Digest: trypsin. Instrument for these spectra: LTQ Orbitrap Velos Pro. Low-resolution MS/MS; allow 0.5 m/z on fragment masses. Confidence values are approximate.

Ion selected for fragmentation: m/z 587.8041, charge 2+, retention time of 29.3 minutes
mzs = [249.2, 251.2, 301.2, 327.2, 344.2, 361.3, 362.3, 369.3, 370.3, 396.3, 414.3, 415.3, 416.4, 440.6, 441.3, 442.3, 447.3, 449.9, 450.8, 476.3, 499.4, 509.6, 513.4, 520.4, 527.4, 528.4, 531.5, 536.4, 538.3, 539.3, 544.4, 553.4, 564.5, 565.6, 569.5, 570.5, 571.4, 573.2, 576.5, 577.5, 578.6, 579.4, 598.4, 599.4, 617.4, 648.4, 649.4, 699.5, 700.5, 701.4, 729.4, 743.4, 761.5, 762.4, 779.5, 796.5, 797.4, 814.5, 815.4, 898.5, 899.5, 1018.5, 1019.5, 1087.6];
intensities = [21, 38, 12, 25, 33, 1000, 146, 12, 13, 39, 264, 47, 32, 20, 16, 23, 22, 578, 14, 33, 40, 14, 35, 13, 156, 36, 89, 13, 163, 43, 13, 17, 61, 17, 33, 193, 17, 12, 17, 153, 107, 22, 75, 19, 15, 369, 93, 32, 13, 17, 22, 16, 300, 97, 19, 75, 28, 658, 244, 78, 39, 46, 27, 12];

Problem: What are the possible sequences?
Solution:
#1 LYHLATDWR (0.99)

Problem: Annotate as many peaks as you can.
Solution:
249.2 a(2)+
344.2 y(2)-NH3+
361.3 y(2)+
362.3 y(2)+ isotope
396.3 b(3)-H2O+
414.3 b(3)+
415.3 b(3)+ isotope
449.9 y(7)++
476.3 y(3)+
499.4 a(4)+
527.4 b(4)+
528.4 b(4)+ isotope
531.5 y(8)++
577.5 y(4)+
598.4 b(5)+
599.4 b(5)+ isotope
648.4 y(5)+
649.4 y(5)+ isotope
699.5 b(6)+
700.5 b(6)+ isotope
761.5 y(6)+
762.4 y(6)+ isotope
796.5 b(7)-H2O+
797.4 b(7)-H2O+ isotope
814.5 b(7)+
815.4 b(7)+ isotope
898.5 y(7)+
899.5 y(7)+ isotope